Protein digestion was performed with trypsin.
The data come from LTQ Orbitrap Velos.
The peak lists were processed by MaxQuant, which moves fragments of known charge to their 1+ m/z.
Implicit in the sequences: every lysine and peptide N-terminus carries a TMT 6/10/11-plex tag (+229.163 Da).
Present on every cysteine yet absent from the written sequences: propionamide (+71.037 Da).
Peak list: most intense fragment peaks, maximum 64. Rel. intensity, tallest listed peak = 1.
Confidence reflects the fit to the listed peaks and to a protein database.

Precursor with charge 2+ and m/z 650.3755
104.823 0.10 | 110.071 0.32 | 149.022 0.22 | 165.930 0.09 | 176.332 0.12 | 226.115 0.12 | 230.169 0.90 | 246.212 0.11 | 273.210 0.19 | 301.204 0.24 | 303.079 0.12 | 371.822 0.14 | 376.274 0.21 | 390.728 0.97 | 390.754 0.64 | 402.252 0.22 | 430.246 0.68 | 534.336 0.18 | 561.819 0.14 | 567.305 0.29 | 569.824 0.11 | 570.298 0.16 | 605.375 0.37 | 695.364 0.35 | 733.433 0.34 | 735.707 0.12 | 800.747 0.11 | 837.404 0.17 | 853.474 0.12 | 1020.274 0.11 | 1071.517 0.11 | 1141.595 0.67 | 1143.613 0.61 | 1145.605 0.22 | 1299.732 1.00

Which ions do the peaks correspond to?
* 376.27 = y(1)
* 534.34 = y(3)
* 605.38 = y(4)
* 733.43 = y(5)
* 301.20 = b(1)
* 430.25 = b(2)
* 567.31 = b(3)
* 695.36 = b(4)
* 853.47 = y(6)-NH3
* 273.21 = a(1)
* 402.25 = a(2)
* 1299.73 = precursor
* 110.07 = H immonium
* 230.17 = cleaved tag

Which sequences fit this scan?
AEHQAASK
Conf.: 99%

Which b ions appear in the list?
b1, b2, b3 and b4.

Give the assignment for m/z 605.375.
At m/z 605.375 the ion is y(4), which denotes the last 4 residues (AASK), charge 1+.